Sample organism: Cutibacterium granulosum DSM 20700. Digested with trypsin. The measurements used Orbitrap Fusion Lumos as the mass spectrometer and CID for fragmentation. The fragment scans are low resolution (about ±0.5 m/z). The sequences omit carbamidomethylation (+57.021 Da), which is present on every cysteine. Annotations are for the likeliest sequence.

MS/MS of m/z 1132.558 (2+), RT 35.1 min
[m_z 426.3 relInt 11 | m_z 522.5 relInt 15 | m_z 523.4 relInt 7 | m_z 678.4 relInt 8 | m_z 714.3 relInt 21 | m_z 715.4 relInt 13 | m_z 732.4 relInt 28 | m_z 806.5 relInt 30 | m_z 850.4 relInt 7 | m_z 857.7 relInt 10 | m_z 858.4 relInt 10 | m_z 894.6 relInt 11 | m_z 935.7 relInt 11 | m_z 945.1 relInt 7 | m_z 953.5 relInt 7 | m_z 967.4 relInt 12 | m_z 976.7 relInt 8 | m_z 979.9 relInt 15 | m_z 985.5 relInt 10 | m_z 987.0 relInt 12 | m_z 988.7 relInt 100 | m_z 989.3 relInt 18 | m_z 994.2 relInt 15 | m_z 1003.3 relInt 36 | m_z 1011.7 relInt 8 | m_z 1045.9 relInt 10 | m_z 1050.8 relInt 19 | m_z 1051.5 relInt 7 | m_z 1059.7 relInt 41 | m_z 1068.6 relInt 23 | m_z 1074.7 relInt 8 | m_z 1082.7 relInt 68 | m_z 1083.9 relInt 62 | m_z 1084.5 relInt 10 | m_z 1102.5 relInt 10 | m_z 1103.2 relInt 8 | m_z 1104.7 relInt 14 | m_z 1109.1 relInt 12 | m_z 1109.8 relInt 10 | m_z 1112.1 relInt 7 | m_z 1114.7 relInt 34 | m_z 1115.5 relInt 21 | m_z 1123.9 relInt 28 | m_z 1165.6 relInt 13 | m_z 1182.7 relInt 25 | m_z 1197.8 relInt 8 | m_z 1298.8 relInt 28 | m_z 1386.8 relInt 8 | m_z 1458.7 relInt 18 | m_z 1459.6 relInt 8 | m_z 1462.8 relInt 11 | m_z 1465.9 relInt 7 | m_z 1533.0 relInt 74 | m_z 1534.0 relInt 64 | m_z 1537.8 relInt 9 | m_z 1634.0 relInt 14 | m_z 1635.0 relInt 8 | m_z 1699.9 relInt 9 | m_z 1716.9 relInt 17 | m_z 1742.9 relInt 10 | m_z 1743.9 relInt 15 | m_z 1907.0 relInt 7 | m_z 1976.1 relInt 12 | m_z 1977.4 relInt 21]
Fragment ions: 426.3: b4-NH3 | 522.5: y4 | 523.4: y4 isotope | 732.4: b7 | 806.5: y7 | 935.7: y8 | 953.5: b17^2 | 988.7: y18^2 | 1003.3: b18^2 | 1059.7: b19^2 | 1082.7: y9 | 1123.9: prec-H2O^2 | 1165.6: b11-NH3 | 1182.7: b11 | 1197.8: y10 | 1298.8: y11 | 1458.7: b13 | 1459.6: b13 isotope | 1533.0: y13 | 1534.0: y13 isotope | 1634.0: y14 | 1635.0: y14 isotope | 1716.9: y15-H2O | 1742.9: b16 | 1976.1: y18
Putative peptide: CKPGSTTPHTDFEGQVYVLK
Confidence in the match: secure, 99%
Mods: only the fixed ones; Molecular formula: C100H154N26O32S; Matched intensity: 56%; Observed mass: 2263.101 Da; Termini: one end was not made by the enzyme; Order not shown by the fragments: C1-K2, P3-T6, P8-H9, G14-V16